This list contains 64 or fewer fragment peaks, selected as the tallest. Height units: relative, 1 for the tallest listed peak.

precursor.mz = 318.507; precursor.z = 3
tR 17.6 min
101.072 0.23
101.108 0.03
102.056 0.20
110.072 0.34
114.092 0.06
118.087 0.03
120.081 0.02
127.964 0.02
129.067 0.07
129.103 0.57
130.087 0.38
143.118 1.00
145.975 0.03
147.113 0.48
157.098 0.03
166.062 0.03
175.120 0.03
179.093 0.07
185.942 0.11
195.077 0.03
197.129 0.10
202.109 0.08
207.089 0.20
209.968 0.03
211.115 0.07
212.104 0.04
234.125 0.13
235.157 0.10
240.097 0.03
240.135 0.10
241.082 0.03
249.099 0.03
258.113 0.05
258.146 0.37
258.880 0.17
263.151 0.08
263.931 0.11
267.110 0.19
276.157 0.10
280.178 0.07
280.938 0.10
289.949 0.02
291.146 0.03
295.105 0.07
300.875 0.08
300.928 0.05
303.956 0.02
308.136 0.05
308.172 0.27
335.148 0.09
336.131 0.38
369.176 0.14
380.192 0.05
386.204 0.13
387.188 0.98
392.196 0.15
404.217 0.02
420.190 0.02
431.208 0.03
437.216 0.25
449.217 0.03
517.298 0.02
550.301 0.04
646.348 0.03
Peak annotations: 147.113 = y1 | 276.157 = y2 | 404.217 = y3 | 517.298 = y4 | 646.348 = y5 | 392.196 = y6(2+) | 308.172 = b2 | 437.216 = b3 | 550.301 = b4 | 129.103 = y1-18 | 130.087 = y1-17 | 258.146 = y2-18 | 386.204 = y3-18 | 387.188 = y3-17 | 143.118 = a1 | 280.178 = a2 | 249.099 = internal HE-18 | 267.110 = internal HE | 380.192 = internal HEL | 101.072 = immonium Q | 101.108 = immonium K | 102.056 = immonium E | 110.072 = immonium H
Putative IDs:
1. [Carbamidomethyl]-LHELQEK	toss-up, 55%
2. LH[Carbamidomethyl]ELQEK	long shot, 35%
Positional isomers that this scan does not fully resolve.
From protein: Apolipoprotein A-I (APOA1, P02647); Residues: 158-164; Species: Homo sapiens; Precursor neutral mass: 952.499 Da

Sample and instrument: In terms of species, the sample is from Homo sapiens. Enzymatic digestion was performed using trypsin. Which instrument? Q Exactive.